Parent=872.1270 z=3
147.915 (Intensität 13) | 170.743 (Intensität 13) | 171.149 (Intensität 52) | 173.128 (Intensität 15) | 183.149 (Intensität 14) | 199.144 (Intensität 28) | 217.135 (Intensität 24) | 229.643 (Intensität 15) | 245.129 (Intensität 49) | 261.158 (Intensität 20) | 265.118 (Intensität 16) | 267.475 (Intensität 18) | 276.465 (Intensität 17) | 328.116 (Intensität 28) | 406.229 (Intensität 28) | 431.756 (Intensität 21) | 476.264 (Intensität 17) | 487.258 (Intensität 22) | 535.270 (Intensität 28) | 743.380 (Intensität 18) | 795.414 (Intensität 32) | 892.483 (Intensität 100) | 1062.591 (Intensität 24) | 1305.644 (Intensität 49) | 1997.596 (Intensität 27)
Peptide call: VVEYTVAKEFADSLGIPFLETSAK (probable)
Molecular formula: C121H188N26O38 | Cleavages seen: 6 of 23 | Protein: GTP-binding protein ypt1 (MMYC01_200780, A0A175WGS8) | Organism: Madurella mycetomatis | Precursor neutral mass: 2613.359 Da
Labelled peaks: y8 at 892.48 | a2 at 171.15 | int(PF) at 245.13 | y7 at 795.41 | y5 at 535.27 | b2 at 199.14 | y4 at 406.23 | int(PF-CO) at 217.14 | y10 at 1062.59 | int(PFLE) at 487.26 | int(FL) at 261.16 | int(YT) at 265.12

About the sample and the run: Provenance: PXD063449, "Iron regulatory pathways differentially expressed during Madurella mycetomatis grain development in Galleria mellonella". The biological source of the sample is Madurella mycetomatis. Conditions of this sample: strain: MM55; material: mycelia; treatment: iron limitation; time: 7 days; medium: iron-deplete yeast nitrogen base with glucose and glutamine, pH 6.5; extract: SDS lysate, FASP tryptic digest. The sample was digested using trypsin. Note that the data were acquired on Q Exactive with HCD fragmentation.